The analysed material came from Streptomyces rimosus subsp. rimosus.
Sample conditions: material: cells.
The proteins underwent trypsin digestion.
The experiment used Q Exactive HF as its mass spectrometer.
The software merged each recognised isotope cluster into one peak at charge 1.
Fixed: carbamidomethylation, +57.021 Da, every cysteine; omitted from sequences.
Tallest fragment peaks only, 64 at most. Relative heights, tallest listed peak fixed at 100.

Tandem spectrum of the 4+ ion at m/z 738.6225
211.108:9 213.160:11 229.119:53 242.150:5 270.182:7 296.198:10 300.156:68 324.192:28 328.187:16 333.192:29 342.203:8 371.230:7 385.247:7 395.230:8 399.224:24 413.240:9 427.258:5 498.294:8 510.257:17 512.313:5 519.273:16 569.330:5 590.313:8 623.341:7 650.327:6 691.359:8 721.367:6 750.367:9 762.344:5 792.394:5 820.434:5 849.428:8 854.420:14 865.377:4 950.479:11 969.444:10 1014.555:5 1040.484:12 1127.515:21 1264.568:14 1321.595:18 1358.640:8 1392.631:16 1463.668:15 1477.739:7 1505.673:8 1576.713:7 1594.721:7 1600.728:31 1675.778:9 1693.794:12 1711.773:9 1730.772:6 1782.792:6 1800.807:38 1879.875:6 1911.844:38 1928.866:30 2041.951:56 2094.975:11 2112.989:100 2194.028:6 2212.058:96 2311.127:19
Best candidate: EVIADLVVALQAEHAAGHSADYTAWWK (very high, 99%)
PTMs: none; Molecular formula: C135H199N35O40; Calculated monoisotopic mass: 2950.4614 Da; Explained intensity: 84%; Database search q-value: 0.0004; From protein: Acetolactate synthase (ilvB2, A0ABY3YXL5); Residues: 350-376; Species: Streptomyces rimosus; Measured neutral mass: 2950.461 Da
Peaks accounted for: b2-18 211.11 | internal-VI 213.16 | b2 229.12 | internal-LQ 242.15 | internal-VVA 270.18 | internal-IAD 300.16 | b3-18 324.19 | internal-DLV 328.19 | y2 333.19 | b3 342.20 | a4 385.25 | b4-18 395.23 | internal-VIAD 399.22 | b4 413.24 | internal-DLVV 427.26 | b5-18 510.26 | y3 519.27 | y4 590.31 | b6-18 623.34 | y5 691.36 | y6 854.42 | y7 969.44 | y8 1040.48 | y9 1127.52 | y10 1264.57 | y11 1321.60 | y12 1392.63 | y13 1463.67 | y14 1600.73 | y15-18 1711.77 | y16-18 1782.79 | y16 1800.81 | y17-17 1911.84 | y17 1928.87 | y18 2041.95 | y19-18 2094.98 | y19 2112.99 | y20-18 2194.03 | y20 2212.06 | y21 2311.13